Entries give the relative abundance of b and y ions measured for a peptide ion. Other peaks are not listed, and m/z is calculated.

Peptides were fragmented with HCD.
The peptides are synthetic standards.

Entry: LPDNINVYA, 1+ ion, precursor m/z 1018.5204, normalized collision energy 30
211.144 50 b2+
253.118 50 y2+
326.171 80 b3+
440.214 999 b4+
553.298 390 b5+
667.341 390 b6+
766.409 270 b7+
929.473 40 b8+

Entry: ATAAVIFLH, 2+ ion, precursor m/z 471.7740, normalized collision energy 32
156.077 999 y1+
173.092 460 b2+
244.129 150 b3+
269.161 519 y2+
314.694 30 y5++
315.166 170 b4+
414.235 30 b5+
416.229 410 y3+
529.313 350 y4+
628.382 190 y5+
699.419 170 y6+
770.456 150 y7+

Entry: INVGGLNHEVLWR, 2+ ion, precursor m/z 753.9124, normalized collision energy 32
175.119 290 y1+
228.134 999 b2+
327.203 60 b3+
361.198 180 y2+
384.224 20 b4+
420.230 80 y6++
441.246 70 b5+
474.282 220 y3+
477.251 50 y7++
533.793 50 y8++
554.330 40 b6+
562.304 150 y9++
573.351 210 y4+
590.815 579 y10++
640.349 609 y11++
697.370 370 y12++
702.393 230 y5+
839.452 300 y6+
934.474 80 b9+
953.495 350 y7+
1033.542 80 b10+
1066.579 100 y8+
1123.601 220 y9+
1146.627 80 b11+
1180.622 829 y10+
1279.691 290 y11+
1393.734 40 y12+